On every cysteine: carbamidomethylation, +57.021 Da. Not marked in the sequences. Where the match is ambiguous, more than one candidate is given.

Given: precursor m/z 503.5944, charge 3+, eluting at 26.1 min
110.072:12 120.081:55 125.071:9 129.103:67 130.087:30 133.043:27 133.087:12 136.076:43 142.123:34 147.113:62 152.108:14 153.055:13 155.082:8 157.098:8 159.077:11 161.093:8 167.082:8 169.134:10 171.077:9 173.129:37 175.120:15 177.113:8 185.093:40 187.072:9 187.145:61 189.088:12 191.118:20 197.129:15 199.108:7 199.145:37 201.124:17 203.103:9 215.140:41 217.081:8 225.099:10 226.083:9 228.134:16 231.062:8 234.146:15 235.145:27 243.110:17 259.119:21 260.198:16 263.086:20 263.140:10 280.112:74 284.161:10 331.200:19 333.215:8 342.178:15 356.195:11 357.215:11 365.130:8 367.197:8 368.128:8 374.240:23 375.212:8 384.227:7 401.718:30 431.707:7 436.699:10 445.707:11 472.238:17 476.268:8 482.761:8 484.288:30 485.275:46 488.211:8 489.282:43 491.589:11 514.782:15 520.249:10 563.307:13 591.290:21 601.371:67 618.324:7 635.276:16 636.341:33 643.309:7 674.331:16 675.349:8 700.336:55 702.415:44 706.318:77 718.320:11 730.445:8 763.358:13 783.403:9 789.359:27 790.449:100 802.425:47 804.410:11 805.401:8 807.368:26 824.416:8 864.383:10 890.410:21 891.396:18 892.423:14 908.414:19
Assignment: AFRTDDTTVQNLK (near certain)
Theoretical neutral mass: 1507.7631 Da
Matched intensity: 35%
Backbone bonds with an ion: 9 of 12
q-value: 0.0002
Measured neutral mass: 1507.761 Da
Stretches of unproven order: A1-R3, V9-Q10
Assigned peaks: [(120.08, "immonium F"), (129.10, "y1-H2O"), (130.09, "y1-NH3"), (147.11, "y1"), (191.12, "a2"), (260.20, "y2"), (342.18, "VQN internal"), (356.20, "QNL internal"), (357.22, "y3-NH3"), (374.24, "y3"), (375.21, "b3"), (445.71, "b8-H2O²⁺"), (476.27, "b4"), (484.29, "y4-H2O"), (485.28, "y4-NH3"), (488.21, "RTDD internal"), (520.25, "FRTD internal"), (591.29, "b5"), (601.37, "y5"), (702.42, "y6"), (706.32, "b6"), (789.36, "b7-H2O"), (807.37, "b7"), (890.41, "b8-H2O"), (891.40, "b8-NH3"), (908.41, "b8")]

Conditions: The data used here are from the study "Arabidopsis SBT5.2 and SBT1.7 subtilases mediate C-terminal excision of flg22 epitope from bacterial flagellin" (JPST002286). Recorded for this sample: organism: Arabidopsis thaliana; strain: Columbia; material: submerged culture medium; genotype: wild type; medium: B5 liquid medium with 1% sucrose; extract: Lys-C/trypsin digest. Cleaved with trypsin. Precursors were fragmented using HCD; instrument: Q Exactive.